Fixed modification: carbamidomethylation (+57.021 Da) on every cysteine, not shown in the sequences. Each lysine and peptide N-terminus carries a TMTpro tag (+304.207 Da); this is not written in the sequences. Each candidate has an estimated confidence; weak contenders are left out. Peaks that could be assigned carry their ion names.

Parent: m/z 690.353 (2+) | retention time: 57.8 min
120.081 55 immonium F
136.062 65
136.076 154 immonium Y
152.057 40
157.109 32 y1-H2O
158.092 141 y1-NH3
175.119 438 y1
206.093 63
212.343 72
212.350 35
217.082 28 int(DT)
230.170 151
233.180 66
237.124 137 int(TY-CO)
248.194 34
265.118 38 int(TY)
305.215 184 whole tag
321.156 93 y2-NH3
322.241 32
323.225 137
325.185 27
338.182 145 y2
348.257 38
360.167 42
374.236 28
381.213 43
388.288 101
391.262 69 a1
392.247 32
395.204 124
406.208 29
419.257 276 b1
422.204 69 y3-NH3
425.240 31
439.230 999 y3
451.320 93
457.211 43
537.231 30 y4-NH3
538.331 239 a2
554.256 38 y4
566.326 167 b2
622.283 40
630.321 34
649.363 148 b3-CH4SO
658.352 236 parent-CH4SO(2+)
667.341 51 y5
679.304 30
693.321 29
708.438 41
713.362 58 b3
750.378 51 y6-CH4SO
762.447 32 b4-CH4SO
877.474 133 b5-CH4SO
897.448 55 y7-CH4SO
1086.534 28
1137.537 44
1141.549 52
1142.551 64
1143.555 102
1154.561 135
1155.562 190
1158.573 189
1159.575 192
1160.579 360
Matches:
- NFM[+15.9949]IDTYR - 0.99
Calculated monoisotopic mass: 1378.6876 Da
Intensity explained: 59%
Bond coverage: 7 of 7
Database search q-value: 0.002
Residues whose order the peaks leave open: none

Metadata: Sample source (organism): Mus musculus. Sample details: run type: fraction series; material: leukemia cells from xenograft; health: CRLF2-rearranged Ph-like B-cell acute lymphoblastic leukemia; treatment: ruxolitinib in vivo; extract: TiO2 phosphopeptide enrichment; mixed channels: ruxolitinib 0, 3, 7, 28, 56 days in two xenograft models; fraction: 18. Digestion enzyme: trypsin. The spectra come from Q Exactive HF, and fragmentation was by HCD.